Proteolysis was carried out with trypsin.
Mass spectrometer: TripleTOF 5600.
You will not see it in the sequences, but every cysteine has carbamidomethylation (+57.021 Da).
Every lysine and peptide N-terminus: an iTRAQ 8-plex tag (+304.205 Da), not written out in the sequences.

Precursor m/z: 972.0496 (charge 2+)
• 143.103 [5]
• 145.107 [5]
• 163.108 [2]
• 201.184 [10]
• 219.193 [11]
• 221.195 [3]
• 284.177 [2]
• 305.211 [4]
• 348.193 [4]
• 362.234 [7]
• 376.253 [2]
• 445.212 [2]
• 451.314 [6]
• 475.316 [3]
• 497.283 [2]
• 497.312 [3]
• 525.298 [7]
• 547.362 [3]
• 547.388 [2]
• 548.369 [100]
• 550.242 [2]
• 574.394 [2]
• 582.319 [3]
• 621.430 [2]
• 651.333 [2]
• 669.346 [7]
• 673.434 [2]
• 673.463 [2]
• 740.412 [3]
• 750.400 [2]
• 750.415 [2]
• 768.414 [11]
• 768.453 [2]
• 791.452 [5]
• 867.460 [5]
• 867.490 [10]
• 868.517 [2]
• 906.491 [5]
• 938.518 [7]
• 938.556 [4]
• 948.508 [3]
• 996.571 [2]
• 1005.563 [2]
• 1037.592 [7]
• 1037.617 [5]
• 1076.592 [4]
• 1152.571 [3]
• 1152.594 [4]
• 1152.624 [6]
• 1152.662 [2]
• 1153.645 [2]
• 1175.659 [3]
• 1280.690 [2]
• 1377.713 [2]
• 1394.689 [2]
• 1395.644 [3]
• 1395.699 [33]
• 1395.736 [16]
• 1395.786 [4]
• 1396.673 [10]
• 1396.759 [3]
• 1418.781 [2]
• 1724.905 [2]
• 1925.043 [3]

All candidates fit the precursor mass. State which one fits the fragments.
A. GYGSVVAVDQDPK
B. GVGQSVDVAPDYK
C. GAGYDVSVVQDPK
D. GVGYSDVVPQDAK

Option A, GYGSVVAVDQDPK.

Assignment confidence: 99%
Assigned peaks:
305.211  tag ion
362.234  b1
451.314  y1
497.312  a2
525.298  b2
548.369  y2
582.319  b3
651.333  b4-H2O
669.346  b4
750.415  b5-H2O
768.414  b5
791.452  y4
867.490  b6
906.491  y5
938.518  b7
1005.563  y6
1037.592  b8
1076.592  y7
1152.624  b9
1175.659  y8
1280.690  b10
1377.713  b11-H2O
1395.699  b11
1418.781  y11